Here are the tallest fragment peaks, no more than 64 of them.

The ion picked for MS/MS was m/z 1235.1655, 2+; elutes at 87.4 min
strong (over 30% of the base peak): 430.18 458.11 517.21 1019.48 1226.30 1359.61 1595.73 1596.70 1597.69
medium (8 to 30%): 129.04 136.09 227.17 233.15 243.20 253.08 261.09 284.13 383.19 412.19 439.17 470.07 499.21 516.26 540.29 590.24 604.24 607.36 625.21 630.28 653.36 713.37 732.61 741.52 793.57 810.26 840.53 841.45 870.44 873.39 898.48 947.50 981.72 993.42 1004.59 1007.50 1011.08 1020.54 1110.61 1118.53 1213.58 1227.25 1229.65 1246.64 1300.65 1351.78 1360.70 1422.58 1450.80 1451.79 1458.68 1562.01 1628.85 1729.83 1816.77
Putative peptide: [Formyl]-NKPATLSTGLVIQVPEYLSPGEK [low]; or NKPAT[Formyl]LSTGLVIQVPEYLSPGEK [very low]; or NK[Formyl]PATLSTGLVIQVPEYLSPGEK [very low]
Localization is not certain.
Precursor neutral mass: 2468.316 Da
Marked peaks for the leading candidate: 430.18 y4 | 517.21 y5 | 630.28 y6 | 1019.48 y9 | 1118.53 y10 | 1246.64 y11 | 1359.61 y12 | 1458.68 y13 | 1628.85 y15 | 1729.83 y16 | 439.17 b4 | 540.29 b5 | 653.36 b6 | 841.45 b8 | 898.48 b9 | 1110.61 b11 | 1351.78 b13 | 1450.80 b14 | 129.04 y1-H2O | 412.19 y4-H2O | 499.21 y5-H2O | 1229.65 y11-NH3 | 253.08 b2-H2O | 993.42 b10-H2O | 243.20 a2 | 870.44 a9 | 1226.30 precursor-H2O(2+) | 136.09 Imm-Y | 1020.54 y9 isotope | 1360.70 y12 isotope | 1451.79 b14 isotope

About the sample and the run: The protease used was trypsin. Fragmentation by HCD; spectra measured on Orbitrap Fusion. MS2 resolution: low (0.5 m/z tolerance).